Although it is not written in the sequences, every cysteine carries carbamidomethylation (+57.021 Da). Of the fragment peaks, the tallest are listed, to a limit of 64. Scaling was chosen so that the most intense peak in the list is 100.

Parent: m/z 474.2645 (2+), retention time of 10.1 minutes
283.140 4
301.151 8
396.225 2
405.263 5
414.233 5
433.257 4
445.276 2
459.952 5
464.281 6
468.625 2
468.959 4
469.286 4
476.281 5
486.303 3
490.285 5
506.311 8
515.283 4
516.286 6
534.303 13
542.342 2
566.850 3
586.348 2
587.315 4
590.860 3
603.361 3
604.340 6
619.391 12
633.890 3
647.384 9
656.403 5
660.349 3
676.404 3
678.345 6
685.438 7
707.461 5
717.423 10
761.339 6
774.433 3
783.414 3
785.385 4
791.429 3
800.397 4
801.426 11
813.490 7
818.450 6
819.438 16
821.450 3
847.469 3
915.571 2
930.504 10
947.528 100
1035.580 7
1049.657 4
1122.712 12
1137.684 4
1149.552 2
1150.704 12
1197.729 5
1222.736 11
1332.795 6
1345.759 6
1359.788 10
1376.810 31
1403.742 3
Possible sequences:
1. RLYTLD[Dehydrated]GK (confidence 0.85)
PTMs: dehydration on D6; Theoretical neutral mass: 946.5236 Da; Mass error: -9.7 ppm; Explained intensity: 42%; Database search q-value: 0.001; Protein's organism: Mus musculus; Neutral mass: 946.514 Da
Fragment matches:
y3-H2O 283.140
y3 301.151
y4-H2O 396.225
a3 405.263
y4 414.233
b3 433.257
a4 506.311
y5 515.283
b4 534.303
a5 619.391
b5 647.384
y6 678.345
b7-H2O 783.414
y7 791.429
b7 801.426
precursor 947.528

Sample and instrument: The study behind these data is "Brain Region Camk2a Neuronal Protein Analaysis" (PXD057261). Taxonomy: Mus musculus. Sample conditions: extract: BONCAT-labelled protein enrichment (DBCO beads). Proteolysis was carried out with trypsin. The peptides were measured on timsTOF Pro.